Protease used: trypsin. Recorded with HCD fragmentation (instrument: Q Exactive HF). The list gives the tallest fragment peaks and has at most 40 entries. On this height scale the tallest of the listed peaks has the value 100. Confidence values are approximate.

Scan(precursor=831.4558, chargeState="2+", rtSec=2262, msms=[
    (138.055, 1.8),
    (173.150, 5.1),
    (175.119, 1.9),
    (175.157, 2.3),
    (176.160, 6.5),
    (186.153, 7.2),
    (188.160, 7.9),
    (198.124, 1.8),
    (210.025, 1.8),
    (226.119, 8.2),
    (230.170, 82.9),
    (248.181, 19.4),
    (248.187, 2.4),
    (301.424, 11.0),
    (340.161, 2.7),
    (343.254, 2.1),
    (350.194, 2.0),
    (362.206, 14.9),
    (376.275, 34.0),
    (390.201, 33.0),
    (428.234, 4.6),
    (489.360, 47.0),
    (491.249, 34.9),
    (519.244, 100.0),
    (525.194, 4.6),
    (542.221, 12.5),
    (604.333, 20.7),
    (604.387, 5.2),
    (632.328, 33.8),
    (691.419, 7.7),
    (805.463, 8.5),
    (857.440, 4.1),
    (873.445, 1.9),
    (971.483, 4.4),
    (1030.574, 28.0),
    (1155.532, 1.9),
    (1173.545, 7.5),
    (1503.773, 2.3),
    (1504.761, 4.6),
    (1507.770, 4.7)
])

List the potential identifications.
(tmt)-C(cam)ELPQNSDIK(tmt)
Estimated confidence: 99%

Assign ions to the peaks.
{"376.275": "y1 +K(tmt)", "489.360": "y2 +I", "604.387": "y3 +D", "691.419": "y4 +S", "805.463": "y5 +N", "1030.574": "y7 +PQ", "390.201": "b1 +(tmt)-C(cam)", "519.244": "b2 +E", "632.328": "b3 +L", "857.440": "b5 +PQ", "971.483": "b6 +N", "1173.545": "b8 +SD", "1155.532": "b8-H2O", "362.206": "a1", "491.249": "a2", "604.333": "a3", "198.124": "PQ-CO internal", "226.119": "PQ internal", "340.161": "PQN internal", "542.221": "PQNSD internal", "230.170": "cleaved tag"}

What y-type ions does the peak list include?
y1, y2, y3, y4, y5 and y7.